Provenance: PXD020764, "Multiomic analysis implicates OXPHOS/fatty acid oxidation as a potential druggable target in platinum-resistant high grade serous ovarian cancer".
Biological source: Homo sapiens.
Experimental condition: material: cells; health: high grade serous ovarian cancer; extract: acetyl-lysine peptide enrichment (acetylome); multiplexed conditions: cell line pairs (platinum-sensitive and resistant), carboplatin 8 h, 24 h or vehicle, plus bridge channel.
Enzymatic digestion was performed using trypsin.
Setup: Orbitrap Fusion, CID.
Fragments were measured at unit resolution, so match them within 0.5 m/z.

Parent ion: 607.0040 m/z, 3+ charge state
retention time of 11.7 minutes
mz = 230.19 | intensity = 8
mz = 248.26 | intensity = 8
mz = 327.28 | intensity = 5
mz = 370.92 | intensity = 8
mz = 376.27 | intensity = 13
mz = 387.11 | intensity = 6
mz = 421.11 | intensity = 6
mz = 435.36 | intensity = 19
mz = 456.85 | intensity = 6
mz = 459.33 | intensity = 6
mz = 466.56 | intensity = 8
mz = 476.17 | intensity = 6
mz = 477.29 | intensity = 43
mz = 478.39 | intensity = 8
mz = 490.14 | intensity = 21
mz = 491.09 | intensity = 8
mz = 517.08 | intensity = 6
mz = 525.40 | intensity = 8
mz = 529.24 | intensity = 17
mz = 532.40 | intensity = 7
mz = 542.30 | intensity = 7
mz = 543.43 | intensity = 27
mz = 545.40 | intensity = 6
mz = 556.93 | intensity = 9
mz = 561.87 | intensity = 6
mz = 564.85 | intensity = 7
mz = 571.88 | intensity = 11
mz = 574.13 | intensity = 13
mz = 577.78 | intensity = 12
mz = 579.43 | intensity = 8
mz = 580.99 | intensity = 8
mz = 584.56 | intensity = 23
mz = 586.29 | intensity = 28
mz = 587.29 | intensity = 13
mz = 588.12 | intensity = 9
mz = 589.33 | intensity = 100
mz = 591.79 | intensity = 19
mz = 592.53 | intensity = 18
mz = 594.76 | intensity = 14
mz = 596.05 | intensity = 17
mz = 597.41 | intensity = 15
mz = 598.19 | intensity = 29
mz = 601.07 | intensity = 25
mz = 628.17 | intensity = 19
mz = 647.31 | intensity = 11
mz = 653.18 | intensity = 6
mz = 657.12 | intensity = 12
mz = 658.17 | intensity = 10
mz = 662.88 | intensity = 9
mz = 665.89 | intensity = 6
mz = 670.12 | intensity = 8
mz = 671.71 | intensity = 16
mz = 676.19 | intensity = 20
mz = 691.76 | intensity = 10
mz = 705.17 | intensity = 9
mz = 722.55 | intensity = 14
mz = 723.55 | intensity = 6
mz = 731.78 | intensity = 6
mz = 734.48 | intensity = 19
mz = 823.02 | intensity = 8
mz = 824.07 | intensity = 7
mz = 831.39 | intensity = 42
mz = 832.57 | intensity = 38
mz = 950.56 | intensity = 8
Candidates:
1) [+229.1629]-RQPEESESK[+42.0106]TK[+229.1629] (confidence 0.99)
PTMs: a TMT 6/10/11-plex tag on the N-terminus, acetylation on K9 and a TMT 6/10/11-plex tag on K11; Formula: C71[13C]8H133N19[15N]2O27; Theoretical neutral mass: 1817.9889 Da; Explained intensity: 26%; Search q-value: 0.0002; From protein: Protein SON (SON, P18583); Position in protein: 131-141; Neutral mass: 1817.990 Da
Peak identities:
y1 376.27
y2 477.29
y3 647.31
y4 734.48
y6 950.56
b4++ 370.92
b5++ 435.36
b7++ 543.43
b9++ 671.71
y2-H2O 459.33
b8-H2O++ 577.78
b9-H2O++ 662.88
b10++ or b4-H2O 722.55
p-H2O+++ 601.07
y2 iso1 478.39